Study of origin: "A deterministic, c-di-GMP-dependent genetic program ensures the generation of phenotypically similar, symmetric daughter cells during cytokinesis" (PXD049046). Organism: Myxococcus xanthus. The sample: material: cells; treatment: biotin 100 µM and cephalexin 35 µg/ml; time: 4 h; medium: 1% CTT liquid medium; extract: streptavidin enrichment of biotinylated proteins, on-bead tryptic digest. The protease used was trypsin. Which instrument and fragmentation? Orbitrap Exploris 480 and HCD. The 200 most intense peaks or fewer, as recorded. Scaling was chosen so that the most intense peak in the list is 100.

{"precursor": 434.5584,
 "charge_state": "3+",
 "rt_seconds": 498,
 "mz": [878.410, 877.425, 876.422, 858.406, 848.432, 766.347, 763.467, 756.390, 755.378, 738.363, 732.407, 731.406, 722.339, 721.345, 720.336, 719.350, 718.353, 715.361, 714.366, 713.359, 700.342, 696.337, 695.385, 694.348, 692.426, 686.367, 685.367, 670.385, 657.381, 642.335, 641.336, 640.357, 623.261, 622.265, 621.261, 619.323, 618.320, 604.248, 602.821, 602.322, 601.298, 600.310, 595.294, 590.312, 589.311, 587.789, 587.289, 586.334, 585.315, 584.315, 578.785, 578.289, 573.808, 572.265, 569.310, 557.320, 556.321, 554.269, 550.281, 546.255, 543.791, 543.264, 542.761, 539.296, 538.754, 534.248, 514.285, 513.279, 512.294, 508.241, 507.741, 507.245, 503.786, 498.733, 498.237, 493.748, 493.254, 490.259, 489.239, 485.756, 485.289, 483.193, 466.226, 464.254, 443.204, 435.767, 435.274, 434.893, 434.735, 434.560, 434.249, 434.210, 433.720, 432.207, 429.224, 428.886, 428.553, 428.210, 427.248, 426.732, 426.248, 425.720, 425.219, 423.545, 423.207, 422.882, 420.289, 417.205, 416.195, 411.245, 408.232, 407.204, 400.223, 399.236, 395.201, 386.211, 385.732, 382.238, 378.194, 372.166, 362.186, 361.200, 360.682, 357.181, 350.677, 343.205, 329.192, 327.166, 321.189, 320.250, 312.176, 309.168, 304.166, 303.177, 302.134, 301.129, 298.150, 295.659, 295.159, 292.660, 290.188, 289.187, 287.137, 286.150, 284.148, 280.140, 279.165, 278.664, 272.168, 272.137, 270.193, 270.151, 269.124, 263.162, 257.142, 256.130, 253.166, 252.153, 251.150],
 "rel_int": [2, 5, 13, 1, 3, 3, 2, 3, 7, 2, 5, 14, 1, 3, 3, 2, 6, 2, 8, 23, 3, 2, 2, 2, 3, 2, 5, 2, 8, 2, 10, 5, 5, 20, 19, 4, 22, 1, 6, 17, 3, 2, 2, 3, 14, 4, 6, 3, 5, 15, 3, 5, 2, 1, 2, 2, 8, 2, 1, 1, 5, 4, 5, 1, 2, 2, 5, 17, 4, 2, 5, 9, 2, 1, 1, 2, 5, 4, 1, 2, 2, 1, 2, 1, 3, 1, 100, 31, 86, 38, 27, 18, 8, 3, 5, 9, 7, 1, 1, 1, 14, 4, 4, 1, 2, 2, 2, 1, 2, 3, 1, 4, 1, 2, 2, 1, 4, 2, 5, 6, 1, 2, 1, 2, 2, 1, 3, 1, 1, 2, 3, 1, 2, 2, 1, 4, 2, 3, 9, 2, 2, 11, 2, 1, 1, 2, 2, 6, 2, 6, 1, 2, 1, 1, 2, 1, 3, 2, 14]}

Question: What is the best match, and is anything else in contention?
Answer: LRENAEYHAAK [confident, 99%]

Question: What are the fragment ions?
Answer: 434.560 prec³⁺, 434.893 prec³⁺ 13C, 713.359 b6, 513.279 b4, 584.315 b5, 426.248 y4, 589.311 y5, 876.422 b7, 289.187 y3, 428.886 prec-NH3³⁺, 507.245 b8²⁺, 295.159 y5²⁺, 714.366 b6 13C, 556.321 a5, 428.553 prec-H2O³⁺, 372.166 internal-YHA, 718.353 y6, 429.224 prec-NH3³⁺ 13C, 542.761 b9²⁺, 585.315 b5 13C, 578.289 b10²⁺, 685.367 a6, 877.425 b7 13C, 514.285 b4 13C, 543.264 b9²⁺ 13C, 578.785 b10²⁺ 13C, 253.166 b2-NH3, 700.342 y6-H2O, 590.312 y5 13C, 295.659 y5²⁺ 13C, 443.204 internal-YHAA, 848.432 a7, 350.677 y6-H2O²⁺, 357.181 b6²⁺, 257.142 b4²⁺, 280.140 internal-HAA, 696.337 b6-NH3, 399.236 b3, 292.660 b5²⁺, 395.201 y7²⁺, 686.367 a6 13C, 557.320 a5 13C, 290.188 y3 13C, 534.248 b9-NH3²⁺, 719.350 y6 13C, 427.248 y4 13C, 284.148 b5-NH3²⁺, 498.733 b8-NH3²⁺, 498.237 b8-H2O²⁺, 270.193 b2, 858.406 b7-H2O

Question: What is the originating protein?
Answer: Transcription elongation factor GreA (greA, A0AAE6G014), residues 46 to 56.

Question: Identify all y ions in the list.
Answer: y3, y4, y5, y6 and y7.

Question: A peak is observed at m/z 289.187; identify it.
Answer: Peak m/z 289.187 -> y3: the last 3 residues (AAK), charge 1+.